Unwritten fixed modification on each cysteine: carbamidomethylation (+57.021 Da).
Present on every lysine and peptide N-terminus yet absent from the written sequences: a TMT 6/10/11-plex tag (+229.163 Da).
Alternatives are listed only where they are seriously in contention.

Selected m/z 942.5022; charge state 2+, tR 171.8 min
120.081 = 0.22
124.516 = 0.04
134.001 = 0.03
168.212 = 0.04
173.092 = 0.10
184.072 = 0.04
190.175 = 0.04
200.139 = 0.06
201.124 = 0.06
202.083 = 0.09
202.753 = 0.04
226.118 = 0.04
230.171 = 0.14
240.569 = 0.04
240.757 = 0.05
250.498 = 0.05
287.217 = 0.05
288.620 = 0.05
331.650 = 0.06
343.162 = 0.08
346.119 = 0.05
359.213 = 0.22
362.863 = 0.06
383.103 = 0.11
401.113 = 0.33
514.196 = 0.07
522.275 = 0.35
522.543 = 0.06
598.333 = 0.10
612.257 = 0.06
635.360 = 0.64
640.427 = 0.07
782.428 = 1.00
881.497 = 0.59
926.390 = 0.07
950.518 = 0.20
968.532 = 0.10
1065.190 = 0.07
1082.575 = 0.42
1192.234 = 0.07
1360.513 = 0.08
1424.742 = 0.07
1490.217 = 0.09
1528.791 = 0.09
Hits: {"EYIFVSNIDNLGATV": 0.99}
Mods: only the fixed ones
Elemental formula: C83[13C]4H135N18[15N]O27
Intensity explained: 67%
Cleavages seen: 7 of 14
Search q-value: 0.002
Protein match: UTP--glucose-1-phosphate uridylyltransferase (UGP2, Q16851)
Protein positions: 245-259
Peptide ends: one end was not made by the enzyme
Fragment ions: 120.081 = imm(F); 173.092 = AT internal; 184.072 = SN-H2O internal; 201.124 = y2-H2O; 202.083 = SN internal; 230.171 = cleaved tag; 343.162 = NID internal; 359.213 = b1; 522.275 = b2; 635.360 = b3; 782.428 = b4; 881.497 = b5; 950.518 = b6-H2O; 968.532 = b6; 1082.575 = b7

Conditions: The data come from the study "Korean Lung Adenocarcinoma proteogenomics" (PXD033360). Derived from Homo sapiens. Conditions of this sample: material: lung tissue; clinical group: never-smoker lung adenocarcinoma without EGFR or ALK alteration; extract: tryptic peptides, high-pH reversed-phase fraction, global proteome; fraction: 12. Protein digestion was performed with trypsin. Note that the data were acquired on Q Exactive with HCD fragmentation.